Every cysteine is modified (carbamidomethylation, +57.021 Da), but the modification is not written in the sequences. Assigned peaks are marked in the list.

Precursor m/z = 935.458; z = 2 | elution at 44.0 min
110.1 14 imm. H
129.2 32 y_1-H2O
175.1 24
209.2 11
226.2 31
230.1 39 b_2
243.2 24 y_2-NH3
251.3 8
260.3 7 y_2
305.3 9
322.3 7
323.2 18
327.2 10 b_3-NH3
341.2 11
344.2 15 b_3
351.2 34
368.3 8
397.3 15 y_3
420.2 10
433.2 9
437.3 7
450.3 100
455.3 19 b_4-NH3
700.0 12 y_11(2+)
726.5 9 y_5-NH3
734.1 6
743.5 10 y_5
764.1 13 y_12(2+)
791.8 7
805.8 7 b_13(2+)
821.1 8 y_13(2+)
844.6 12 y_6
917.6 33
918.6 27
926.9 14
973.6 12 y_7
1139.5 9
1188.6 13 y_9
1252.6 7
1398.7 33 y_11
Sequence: NDNKPLSQETW[Dioxidation]QHLK - fairly confident
Modifications: dioxidation on W11 | Molecular formula: C80H124N24O28 | Calculated mass: 1868.9017 Da | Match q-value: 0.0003 | Neutral mass: 1868.901 Da | Order not fixed by the main ion series: N1-D2, P5-L6, S7-Q8, W11-Q12, L14-K15

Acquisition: The digesting enzyme was trypsin. Data were collected on Orbitrap Fusion Lumos. Fragment masses are of low resolution, good to about 0.5 m/z.